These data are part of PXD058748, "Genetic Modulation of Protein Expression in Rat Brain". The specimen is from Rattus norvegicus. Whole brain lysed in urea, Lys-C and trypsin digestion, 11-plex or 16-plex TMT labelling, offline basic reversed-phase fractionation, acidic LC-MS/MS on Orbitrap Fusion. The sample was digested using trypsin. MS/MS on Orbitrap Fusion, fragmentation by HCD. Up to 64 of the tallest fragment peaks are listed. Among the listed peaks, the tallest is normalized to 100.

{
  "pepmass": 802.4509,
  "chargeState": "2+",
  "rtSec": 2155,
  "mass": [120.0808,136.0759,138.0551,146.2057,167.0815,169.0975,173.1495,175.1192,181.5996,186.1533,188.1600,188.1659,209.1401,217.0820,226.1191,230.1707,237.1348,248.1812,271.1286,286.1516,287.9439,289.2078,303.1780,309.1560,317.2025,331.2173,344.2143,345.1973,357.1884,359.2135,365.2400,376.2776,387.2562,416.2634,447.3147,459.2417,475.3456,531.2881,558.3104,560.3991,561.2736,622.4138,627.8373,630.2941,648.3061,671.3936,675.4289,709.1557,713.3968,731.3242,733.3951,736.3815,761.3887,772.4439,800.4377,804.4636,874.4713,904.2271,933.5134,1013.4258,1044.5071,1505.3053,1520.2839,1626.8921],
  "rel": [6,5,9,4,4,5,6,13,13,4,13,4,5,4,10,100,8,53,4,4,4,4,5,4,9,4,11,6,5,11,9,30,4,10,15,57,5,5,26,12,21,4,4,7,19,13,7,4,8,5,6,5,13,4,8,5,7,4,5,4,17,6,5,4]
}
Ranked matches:
* [+229.1629]-NDVIEEDLAK[+229.1629] | 99%
Formula: C64[13C]8H120N14[15N]2O24
Calculated mass: 1602.8870 Da
Intensity explained: 44%
Bonds covered: 9 of 9
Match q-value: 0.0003
Measured neutral mass: 1602.887 Da
Ions assigned: tag ion at 230.1707, b1 at 344.2143, y1 at 376.2776, y2 at 447.3147, b2 at 459.2417, b3 at 558.3104, y3 at 560.3991, b4 at 671.3936, y4 at 675.4289, a5 at 772.4439, b5 at 800.4377, y5 at 804.4636, y6 at 933.5134, b7 at 1044.5071